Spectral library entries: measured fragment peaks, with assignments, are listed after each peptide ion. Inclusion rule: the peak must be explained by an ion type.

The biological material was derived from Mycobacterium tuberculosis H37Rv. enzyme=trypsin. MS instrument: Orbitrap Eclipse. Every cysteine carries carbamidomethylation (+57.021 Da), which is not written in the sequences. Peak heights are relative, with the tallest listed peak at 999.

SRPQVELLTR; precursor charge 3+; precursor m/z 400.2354
158.092 75 y1-NH3
175.119 354 y1
187.144 107 internal-LT-CO
215.139 65 internal-LT
226.119 56 internal-PQ
227.114 121 b2-NH3
244.141 119 b2
259.141 77 y2-NH3
276.167 82 y2
372.224 64 y3-NH3
389.251 999 y3
441.258 92 a4
469.252 305 b4
502.335 225 y4
540.327 127 a5
568.322 75 b5
613.368 102 y5-H2O
631.378 109 y5
669.370 54 a6
697.362 85 b6
Reliability: 0.99

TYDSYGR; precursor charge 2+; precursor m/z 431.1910
136.076 396 imm Y
158.092 90 y1-NH3
175.119 333 y1
215.114 57 y2-NH3
237.124 999 a2
395.205 94 y3
482.238 535 y4
597.265 837 y5
760.335 121 y6
Reliability: 0.99

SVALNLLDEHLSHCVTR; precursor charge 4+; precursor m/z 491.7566
157.134 327 internal-AL-CO
159.113 999 a2
175.119 101 y1
185.129 93 internal-AL
187.108 196 b2
200.140 188 internal-LN-CO
228.135 144 internal-LN
258.146 88 b3
276.167 81 y2
299.172 127 internal-ALN
382.137 71 internal-DEH
495.221 82 internal-LDEH
505.255 187 y8++
535.266 129 y4
560.770 106 y9-H2O++
569.776 160 y9++
627.290 323 y10++
672.325 150 y5
683.831 419 y11++
740.374 197 y12++
759.357 488 y6
788.881 111 y13-NH3++
797.394 287 y13++
872.440 285 y7
1009.497 101 y8
1253.565 84 y10
Reliability: 0.99

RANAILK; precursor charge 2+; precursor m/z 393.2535
129.102 351 y1-H2O
130.086 391 y1-NH3
147.113 365 y1
255.145 999 b5-NH3++
260.197 155 y2
342.190 150 b3
385.231 371 a4
413.226 921 b4
498.315 684 a5
526.310 865 b5
611.397 429 a6
639.395 118 b6
Reliability: 0.95

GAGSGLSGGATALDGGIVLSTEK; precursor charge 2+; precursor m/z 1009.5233
258.145 252 y2-H2O
312.130 245 b5-H2O
315.166 195 internal-GSGL
330.143 176 b5
377.204 328 y3
415.231 483 a6
425.216 711 b6-H2O
443.226 220 b6
464.236 999 y4
512.249 331 b7-H2O
569.273 158 b8-H2O
577.321 817 y5
676.389 688 y6
697.329 270 b10-H2O
715.343 149 b10
798.375 153 b11-H2O
903.516 974 y9
982.491 166 b13-H2O
1000.517 185 b13
1018.542 984 y10
1131.626 729 y11
1202.665 679 y12
1303.714 794 y13
1374.751 224 y14
1431.775 268 y15
1432.776 292 y15 isotope
1488.792 432 y16
1575.827 345 y17
1576.824 374 y17 isotope
Reliability: 0.99